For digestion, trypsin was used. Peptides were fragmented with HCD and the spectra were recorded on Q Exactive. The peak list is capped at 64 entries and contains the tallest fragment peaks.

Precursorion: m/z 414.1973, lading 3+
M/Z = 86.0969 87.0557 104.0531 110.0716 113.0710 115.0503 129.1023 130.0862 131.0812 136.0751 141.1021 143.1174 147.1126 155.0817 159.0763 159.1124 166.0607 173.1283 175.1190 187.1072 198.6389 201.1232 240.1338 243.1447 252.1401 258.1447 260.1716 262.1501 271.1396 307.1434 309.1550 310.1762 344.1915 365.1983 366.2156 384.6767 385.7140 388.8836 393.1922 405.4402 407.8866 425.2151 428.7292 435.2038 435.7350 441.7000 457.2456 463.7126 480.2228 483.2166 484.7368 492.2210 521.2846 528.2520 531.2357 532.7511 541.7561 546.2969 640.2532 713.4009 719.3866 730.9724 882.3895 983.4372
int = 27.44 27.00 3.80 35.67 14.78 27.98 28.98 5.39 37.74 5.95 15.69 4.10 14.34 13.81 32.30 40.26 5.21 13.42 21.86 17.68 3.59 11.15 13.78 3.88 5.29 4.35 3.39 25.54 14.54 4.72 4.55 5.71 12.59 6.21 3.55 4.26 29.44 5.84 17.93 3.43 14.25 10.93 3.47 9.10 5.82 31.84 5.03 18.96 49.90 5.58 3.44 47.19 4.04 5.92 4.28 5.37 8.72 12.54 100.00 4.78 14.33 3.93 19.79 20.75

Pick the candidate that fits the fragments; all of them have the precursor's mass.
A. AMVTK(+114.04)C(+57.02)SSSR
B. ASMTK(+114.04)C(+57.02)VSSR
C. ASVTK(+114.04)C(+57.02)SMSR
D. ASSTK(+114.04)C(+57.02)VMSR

Option: C; peptide: ASVTK(+114.04)C(+57.02)SMSR. A count of matched b and y ions gives 2 for A, 4 for B, 12 for C and 5 for D.

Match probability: 0.99
Assigned peaks: 640.2532 = y5, 480.2228 = y4, 492.2210 = y7^2, 159.1124 = SV-CO internal, 131.0812 = a2, 159.0763 = b2, 441.7000 = y6^2, 262.1501 = y2, 175.1190 = y1, 983.4372 = y7, 882.3895 = y6, 393.1922 = y3, 187.1072 = SV internal, 240.1338 = b3-H2O, 173.1283 = VT-CO internal, 344.1915 = TK(+114.04) internal, 201.1232 = VT internal, 541.7561 = y8^2, 483.2166 = y7-H2O^2, 532.7511 = y8-H2O^2, 258.1447 = b3, 104.0531 = M immonium